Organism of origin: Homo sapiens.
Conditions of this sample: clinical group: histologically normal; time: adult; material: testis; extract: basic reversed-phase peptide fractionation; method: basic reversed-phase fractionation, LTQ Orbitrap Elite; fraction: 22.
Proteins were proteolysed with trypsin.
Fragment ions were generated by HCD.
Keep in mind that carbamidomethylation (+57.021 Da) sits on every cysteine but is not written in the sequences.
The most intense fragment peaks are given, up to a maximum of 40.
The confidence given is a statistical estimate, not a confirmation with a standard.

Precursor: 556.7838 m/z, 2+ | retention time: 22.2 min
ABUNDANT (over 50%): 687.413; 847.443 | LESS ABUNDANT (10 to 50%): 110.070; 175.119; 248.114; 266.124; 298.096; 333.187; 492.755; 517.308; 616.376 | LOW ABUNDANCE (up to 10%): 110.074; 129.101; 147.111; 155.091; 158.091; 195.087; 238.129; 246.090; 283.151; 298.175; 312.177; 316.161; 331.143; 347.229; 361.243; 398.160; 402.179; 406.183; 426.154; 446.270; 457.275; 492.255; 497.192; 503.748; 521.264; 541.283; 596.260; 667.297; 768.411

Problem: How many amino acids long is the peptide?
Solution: 11 residues long.

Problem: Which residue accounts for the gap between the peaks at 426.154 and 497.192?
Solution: They sit 71.038 apart, and that matches alanine (A) (residue mass 71.037).

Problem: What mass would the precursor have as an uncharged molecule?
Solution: Take the m/z, subtract 1.00728, multiply what remains by 2, and you get 1111.553 Da.

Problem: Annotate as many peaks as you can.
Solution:
110.07,immonium H
158.09,y1-NH3
175.12,y1
195.09,internal-GH
238.13,a3
248.11,b3-H2O
266.12,b3
298.10,internal-HC
316.16,y3-NH3
331.14,internal-CAV
333.19,y3
398.16,a4
402.18,internal-CAVA
426.15,b4
446.27,y4
492.76,y9²⁺
497.19,b5
517.31,y5
521.26,y10²⁺
596.26,b6
616.38,y6
667.30,b7
687.41,y7
847.44,y8

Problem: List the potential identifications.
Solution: AGHCAVAIGTR (0.99)